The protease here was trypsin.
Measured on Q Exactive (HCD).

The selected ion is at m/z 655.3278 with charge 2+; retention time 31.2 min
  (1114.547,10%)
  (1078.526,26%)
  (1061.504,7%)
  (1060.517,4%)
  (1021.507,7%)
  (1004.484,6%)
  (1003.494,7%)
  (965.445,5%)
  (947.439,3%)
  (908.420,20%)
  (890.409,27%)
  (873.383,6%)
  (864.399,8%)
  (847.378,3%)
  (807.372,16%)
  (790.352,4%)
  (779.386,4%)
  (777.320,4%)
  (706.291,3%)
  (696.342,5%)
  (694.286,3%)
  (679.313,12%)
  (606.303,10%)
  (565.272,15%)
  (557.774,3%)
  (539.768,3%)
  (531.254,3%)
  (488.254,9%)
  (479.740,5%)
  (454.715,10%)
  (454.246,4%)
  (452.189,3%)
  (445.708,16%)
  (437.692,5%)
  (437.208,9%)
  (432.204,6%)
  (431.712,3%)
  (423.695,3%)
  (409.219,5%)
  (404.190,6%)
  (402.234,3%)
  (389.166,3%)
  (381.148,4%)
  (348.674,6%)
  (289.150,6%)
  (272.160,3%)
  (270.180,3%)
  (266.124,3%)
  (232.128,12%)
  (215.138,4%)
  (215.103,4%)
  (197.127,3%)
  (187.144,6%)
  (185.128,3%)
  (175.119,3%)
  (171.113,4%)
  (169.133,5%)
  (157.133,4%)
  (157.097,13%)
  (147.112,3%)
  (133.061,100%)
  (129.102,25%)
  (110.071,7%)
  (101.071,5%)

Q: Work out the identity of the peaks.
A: 133.061 (y1 +N), 232.128 (y2 +V), 289.150 (y3 +G), 402.234 (y4 +I), 185.128 (b2 +LA), 565.272 (b5 +DHQ), 679.313 (b6 +N), 807.372 (b7 +Q), 404.190 (b7++), 908.420 (b8 +T), 454.715 (b8++), 1021.507 (b9 +I), 1078.526 (b10 +G), 539.768 (b10++), 215.103 (y2-NH3), 790.352 (b7-NH3), 890.409 (b8-H2O), 445.708 (b8-H2O++), 1003.494 (b9-H2O), 1004.484 (b9-NH3), 1060.517 (b10-H2O), 1061.504 (b10-NH3), 531.254 (b10-NH3++), 157.133 (a2), 272.160 (a3), 129.102 (GV-CO internal), 157.097 (GV internal), 171.113 (IG internal), 187.144 (TI-CO internal), 197.127 (TI-H2O internal), 215.138 (TI internal), 266.124 (HQ internal), 270.180 (IGV internal), 381.148 (DHQ internal), 452.189 (ADHQ internal), 101.071 (Imm-Q), 110.071 (Imm-H)

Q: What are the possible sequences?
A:
  LADHQNQTIGVN, 99%